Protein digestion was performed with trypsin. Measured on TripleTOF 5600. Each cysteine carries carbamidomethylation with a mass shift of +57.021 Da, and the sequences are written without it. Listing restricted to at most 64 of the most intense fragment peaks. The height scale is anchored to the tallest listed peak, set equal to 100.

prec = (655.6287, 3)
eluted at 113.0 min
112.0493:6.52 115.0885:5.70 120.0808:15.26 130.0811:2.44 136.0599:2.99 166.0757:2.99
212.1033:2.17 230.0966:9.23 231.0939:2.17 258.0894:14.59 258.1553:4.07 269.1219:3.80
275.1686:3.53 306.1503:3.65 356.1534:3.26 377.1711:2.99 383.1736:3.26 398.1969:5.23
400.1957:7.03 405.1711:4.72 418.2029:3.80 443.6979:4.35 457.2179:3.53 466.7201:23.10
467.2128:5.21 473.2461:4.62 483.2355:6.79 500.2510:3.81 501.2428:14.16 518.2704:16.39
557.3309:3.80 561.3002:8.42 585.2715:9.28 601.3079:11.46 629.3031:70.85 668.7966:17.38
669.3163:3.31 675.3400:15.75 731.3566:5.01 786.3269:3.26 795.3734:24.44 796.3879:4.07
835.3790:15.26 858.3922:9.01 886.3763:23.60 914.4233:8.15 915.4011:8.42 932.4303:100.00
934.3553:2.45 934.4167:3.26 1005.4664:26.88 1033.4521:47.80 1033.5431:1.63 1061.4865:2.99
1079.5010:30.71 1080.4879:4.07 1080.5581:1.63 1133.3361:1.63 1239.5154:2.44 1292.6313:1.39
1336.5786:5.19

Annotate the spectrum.
ion	m/z
y_2	275.1686
y_6	561.3002
y_7	675.3400
y_8	835.3790
y_9	932.4303
y_9 2+	466.7201
y_10	1079.5010
y_11	1239.5154
y_12	1336.5786
y_12 2+	668.7966
b_3	400.1957
b_4	501.2428
b_5	629.3031
b_7	886.3763
b_7 2+	443.6979
b_8	1033.4521
y_9-H2O	914.4233
y_9-NH3	915.4011
y_10-H2O	1061.4865
b_2-NH3	269.1219
b_3-NH3	383.1736
b_4-H2O	483.2355
b_5-H2O 2+	306.1503
a_2	258.1553
a_4	473.2461
a_5	601.3079
a_7	858.3922
a_8	1005.4664
internal PC-CO	230.0966
internal PC	258.0894
immonium F	120.0808

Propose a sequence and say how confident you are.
{"RENTQPCFPCNGTGAQK": 0.99}

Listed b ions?
b3, b4, b5, b7 and b8.